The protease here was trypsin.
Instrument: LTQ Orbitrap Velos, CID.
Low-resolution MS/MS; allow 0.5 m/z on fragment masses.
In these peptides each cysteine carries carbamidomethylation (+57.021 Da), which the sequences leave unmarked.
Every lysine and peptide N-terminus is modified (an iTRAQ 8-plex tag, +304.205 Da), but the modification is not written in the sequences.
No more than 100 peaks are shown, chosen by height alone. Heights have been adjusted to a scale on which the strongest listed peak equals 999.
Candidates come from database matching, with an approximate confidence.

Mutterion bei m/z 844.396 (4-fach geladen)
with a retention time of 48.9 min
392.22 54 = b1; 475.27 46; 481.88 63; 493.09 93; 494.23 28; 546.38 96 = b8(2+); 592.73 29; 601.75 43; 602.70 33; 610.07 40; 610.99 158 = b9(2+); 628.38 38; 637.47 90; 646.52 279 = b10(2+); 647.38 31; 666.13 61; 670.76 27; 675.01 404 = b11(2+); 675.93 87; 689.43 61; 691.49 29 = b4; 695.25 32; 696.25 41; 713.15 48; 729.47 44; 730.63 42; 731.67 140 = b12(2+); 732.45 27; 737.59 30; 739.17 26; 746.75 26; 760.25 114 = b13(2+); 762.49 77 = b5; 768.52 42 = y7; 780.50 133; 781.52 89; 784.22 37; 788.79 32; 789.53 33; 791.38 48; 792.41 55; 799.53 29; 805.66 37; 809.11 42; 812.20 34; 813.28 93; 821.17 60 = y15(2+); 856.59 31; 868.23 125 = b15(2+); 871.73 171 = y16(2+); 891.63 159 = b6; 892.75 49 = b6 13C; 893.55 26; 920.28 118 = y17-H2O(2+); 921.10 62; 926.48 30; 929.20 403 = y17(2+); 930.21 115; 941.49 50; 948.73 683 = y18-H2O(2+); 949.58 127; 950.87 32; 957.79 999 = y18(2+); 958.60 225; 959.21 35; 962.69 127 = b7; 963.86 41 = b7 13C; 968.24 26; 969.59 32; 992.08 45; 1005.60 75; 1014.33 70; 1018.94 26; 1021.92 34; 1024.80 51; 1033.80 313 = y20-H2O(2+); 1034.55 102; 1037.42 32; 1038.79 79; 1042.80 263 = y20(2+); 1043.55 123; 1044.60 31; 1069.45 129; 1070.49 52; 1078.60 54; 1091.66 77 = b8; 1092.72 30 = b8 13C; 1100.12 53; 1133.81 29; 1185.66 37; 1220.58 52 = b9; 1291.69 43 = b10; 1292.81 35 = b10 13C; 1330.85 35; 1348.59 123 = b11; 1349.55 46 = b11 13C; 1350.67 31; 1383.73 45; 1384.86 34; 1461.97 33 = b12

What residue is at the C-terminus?
Arginine, R.

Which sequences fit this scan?
STPTAEAEEAGIGDTPNM(ox)EDQAAGHVTQAR
Posterior probability: 0.99
Not ruled out: none

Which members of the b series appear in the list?
b1, b4, b5, b6, b7, b8, b9, b10, b11, b12, b13 and b15.